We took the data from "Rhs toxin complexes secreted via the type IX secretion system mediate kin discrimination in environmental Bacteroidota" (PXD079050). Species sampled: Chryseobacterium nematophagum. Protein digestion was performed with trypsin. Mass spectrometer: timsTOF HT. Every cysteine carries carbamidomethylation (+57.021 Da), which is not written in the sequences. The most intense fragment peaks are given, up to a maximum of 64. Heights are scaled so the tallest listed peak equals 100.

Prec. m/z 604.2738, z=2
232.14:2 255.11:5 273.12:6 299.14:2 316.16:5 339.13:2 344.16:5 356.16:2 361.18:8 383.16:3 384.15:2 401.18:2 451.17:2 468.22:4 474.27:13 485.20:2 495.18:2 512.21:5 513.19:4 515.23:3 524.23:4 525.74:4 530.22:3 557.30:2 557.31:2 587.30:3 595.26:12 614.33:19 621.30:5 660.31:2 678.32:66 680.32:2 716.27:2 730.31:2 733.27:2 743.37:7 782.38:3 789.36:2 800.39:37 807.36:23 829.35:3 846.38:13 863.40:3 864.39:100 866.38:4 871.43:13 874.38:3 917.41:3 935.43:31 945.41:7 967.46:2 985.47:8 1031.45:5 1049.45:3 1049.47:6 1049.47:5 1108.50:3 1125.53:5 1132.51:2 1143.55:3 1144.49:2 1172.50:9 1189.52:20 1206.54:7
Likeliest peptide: GTNAGQ(+0.98)GM(+15.99)LEGR
Confidence: confident
Next best: none close
Mods: deamidation on Q6 and oxidation on M8; Formula: C46H78N16O20S; Theoretical neutral mass: 1206.5299 Da; Error: +2.6 ppm; Share of listed intensity explained: 80%; Bond coverage: 9 of 11; Taxon: Chryseobacterium nematophagum; Measured neutral mass: 1206.533 Da; Stretches of unproven order: G1-T2, G11-R12
Matched peaks:
232.14 2 y2
255.11 5 b3-H2O
273.12 6 b3
299.14 2 n/a
316.16 5 a4
339.13 2 n/a
344.16 5 b4
356.16 2 n/a
361.18 8 y3
383.16 3 b5-H2O
384.15 2 b5-NH3
401.18 2 b5
451.17 2 n/a
468.22 4 y9(2+)
474.27 13 y4
485.20 2 n/a
495.18 2 n/a
512.21 5 b6-H2O
513.19 4 b6-NH3
515.23 3 n/a
524.23 4 n/a
525.74 4 n/a
530.22 3 b6
557.30 2 y5-CH4SO
557.31 2 n/a
587.30 3 n/a
595.26 12 precursor-H2O(2+)
614.33 19 y6-CH4SO
621.30 5 y5
660.31 2 y6-H2O
678.32 66 y6
680.32 2 n/a
716.27 2 b8-H2O
730.31 2 n/a
733.27 2 n/a
743.37 7 y7-CH4SO
782.38 3 n/a
789.36 2 y7-H2O
800.39 37 y8-CH4SO
807.36 23 y7
829.35 3 b9-H2O
846.38 13 y8-H2O
863.40 3 n/a
864.39 100 y8
866.38 4 n/a
871.43 13 y9-CH4SO
874.38 3 n/a
917.41 3 y9-H2O
935.43 31 y9
945.41 7 n/a
967.46 2 n/a
985.47 8 y10-CH4SO
1031.45 5 y10-H2O
1049.45 3 n/a
1049.47 6 y10
1049.47 5 n/a
1108.50 3 n/a
1125.53 5 n/a
1132.51 2 y11-H2O
1143.55 3 n/a
1144.49 2 n/a
1172.50 9 n/a
1189.52 20 n/a
1206.54 7 n/a